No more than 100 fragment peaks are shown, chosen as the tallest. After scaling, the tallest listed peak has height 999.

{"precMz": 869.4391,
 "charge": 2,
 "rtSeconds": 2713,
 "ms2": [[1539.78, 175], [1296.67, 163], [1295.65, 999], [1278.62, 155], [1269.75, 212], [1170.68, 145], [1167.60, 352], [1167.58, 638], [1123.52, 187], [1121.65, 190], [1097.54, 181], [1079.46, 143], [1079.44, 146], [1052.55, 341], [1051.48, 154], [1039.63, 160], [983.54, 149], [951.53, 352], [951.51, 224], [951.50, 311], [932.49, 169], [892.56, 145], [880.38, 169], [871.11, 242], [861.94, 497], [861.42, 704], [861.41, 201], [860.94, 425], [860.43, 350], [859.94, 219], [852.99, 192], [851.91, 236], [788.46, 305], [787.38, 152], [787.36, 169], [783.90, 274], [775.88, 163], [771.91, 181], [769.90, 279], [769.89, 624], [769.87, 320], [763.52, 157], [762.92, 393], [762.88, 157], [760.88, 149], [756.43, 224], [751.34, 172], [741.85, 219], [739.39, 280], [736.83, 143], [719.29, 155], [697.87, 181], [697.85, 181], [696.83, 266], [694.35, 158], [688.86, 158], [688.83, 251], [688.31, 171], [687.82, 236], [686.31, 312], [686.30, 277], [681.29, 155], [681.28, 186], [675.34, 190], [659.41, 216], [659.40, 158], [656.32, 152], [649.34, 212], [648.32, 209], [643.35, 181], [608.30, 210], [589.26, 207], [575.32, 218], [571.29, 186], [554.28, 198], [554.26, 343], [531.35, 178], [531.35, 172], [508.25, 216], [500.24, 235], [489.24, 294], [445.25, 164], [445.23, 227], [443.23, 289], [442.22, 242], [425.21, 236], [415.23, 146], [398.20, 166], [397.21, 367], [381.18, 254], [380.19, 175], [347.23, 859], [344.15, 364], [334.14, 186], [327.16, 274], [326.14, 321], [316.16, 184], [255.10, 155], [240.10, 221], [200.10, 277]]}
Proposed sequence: AQGSVQDTYEQLASLK
How sure: confident
Modifications: none
Calculated mass: 1736.8581 Da
Mass error: +3.2 ppm
Intensity explained: 36%
Bonds covered: 10 of 15
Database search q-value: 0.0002
Source protein: Chromosome partition protein Smc (NEF87_000731, A0ABY6HPH9)
Organism: Candidatus Lokiarchaeum
Order not shown by the fragments: A1-Q2, G3-S4, L12-A13, S14-K16
Fragment ions: 347.23 y3 | 531.35 y5 | 659.41 y6 | 788.46 y7 | 951.51 y8 | 1052.55 y9 | 1167.60 y10 | 1295.65 y11 | 648.32 y11 2+ | 697.87 y12 2+ | 769.89 y14 2+ | 200.10 b2 | 344.15 b4 | 443.23 b5 | 571.29 b6 | 686.31 b7 | 787.36 b8 | 1079.46 b10 | 1278.62 y11-NH3 | 688.86 y12-H2O 2+ | 760.88 y14-H2O 2+ | 240.10 b3-NH3 | 326.14 b4-H2O | 425.21 b5-H2O | 554.26 b6-NH3 | 316.16 a4 | 415.23 a5 | 860.43 precursor-H2O 2+ | 860.94 precursor-NH3 2+

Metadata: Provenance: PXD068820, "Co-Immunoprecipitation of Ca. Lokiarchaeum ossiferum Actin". The sample was sourced from Candidatus Lokiarchaeum ossiferum. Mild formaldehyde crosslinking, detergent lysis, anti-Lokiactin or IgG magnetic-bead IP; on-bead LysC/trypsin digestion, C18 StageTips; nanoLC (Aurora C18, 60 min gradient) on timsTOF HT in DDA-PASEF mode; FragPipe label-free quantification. Sample details: material: formaldehyde-crosslinked cell lysate; treatment: anti-Lokiactin antibody pull-down; extract: immunoprecipitation, on-bead digest. The digesting enzyme was trypsin. Source instrument: timsTOF HT.